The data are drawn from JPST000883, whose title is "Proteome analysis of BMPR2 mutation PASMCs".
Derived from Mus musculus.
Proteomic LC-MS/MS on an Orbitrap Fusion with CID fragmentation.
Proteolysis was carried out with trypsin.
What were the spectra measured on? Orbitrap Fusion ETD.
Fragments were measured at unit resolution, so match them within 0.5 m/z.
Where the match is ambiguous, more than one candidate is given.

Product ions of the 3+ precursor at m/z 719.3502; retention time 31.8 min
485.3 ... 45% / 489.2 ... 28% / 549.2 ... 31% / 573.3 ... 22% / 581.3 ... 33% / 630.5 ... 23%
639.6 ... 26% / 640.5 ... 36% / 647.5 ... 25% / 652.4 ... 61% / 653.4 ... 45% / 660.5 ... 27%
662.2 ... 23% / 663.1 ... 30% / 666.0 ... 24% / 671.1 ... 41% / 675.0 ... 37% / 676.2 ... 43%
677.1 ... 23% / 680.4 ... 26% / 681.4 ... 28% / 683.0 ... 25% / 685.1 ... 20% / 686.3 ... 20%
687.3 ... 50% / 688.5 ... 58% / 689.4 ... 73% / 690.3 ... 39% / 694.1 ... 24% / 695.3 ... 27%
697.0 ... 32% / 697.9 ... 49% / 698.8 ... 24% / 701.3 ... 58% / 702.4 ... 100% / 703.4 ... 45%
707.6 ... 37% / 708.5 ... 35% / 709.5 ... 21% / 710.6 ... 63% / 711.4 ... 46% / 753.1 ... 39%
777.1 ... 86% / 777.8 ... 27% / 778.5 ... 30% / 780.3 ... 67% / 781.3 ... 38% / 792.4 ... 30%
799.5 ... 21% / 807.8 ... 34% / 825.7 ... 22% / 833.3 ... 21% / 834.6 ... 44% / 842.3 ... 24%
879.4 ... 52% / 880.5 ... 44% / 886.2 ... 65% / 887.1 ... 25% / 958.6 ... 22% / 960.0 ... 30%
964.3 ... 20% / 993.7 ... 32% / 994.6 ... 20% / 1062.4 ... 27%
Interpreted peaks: 489.2 y4, 652.4 y5 +Y, 780.3 y6 +Q, 879.4 y7 +V, 549.2 y9++ +AF, 792.4 y13++, 993.7 y17++, 639.6 b12++, 753.1 b14++ +VQ, 834.6 b15++ +Y, 781.3 y6 isotope
Ranking:
* VAGC(cam)SVHKGYAFVQYANER: firm
Precursor error: +0.9 ppm; Cleavages seen: 7 of 18; Species: Mus musculus